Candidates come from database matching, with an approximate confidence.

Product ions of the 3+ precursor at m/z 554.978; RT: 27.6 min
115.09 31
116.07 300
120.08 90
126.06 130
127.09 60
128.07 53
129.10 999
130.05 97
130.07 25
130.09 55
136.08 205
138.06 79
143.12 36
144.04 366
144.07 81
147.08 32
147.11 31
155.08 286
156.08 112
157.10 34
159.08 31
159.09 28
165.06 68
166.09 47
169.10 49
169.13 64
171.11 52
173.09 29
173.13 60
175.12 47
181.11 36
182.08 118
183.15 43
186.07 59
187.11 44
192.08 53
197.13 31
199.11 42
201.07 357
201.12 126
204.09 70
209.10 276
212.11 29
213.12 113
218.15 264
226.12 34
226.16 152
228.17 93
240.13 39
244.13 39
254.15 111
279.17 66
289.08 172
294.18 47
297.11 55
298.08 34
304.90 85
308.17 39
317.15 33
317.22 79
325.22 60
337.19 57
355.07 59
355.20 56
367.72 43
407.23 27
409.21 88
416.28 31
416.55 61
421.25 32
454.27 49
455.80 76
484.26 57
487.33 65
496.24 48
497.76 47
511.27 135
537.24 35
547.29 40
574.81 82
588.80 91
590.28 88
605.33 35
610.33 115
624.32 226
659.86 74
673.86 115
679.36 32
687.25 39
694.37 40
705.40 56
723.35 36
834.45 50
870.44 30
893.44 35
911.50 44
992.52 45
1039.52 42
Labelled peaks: a2 127.09, b2 155.08, y2-NH3 201.12, y2 218.15, a3 226.16, b3 254.15, HAV internal 308.17, y3 317.22, b4-H2O 337.19, b4 355.20, y4 416.28, b5 454.27, y5 487.33, b10-H2O^2+ 511.27, b11^2+ 588.80, y11^2+ 605.33, b12^2+ 624.32, b13^2+ 673.86, y13^2+ 705.40, b9 911.50
Best match: PGVTVKDVDQHAVVKA
How sure: 99%
Not ruled out: n/a
Formula: C73H123N21O23; Monoisotopic mass: 1661.9101 Da; Intensity explained: 24%; Cleavages seen: 9 of 15; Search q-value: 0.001; Protein's organism: Hermetia illucens; Observed mass: 1661.912 Da; Order not fixed by the main ion series: P1-G2, K6-D9, Q10-H11, K15-A16

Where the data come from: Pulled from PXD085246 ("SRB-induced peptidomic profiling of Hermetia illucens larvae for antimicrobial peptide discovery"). organism=Hermetia illucens. Recorded for this sample: material: whole larvae; time: fifth-instar larvae, 24 h after challenge; treatment: untreated control; extract: 8 M urea lysate, ultrafiltration filtrate (peptides). Measurement was carried out with no protease digestion. How were the spectra acquired? On Q Exactive HF-X, using HCD.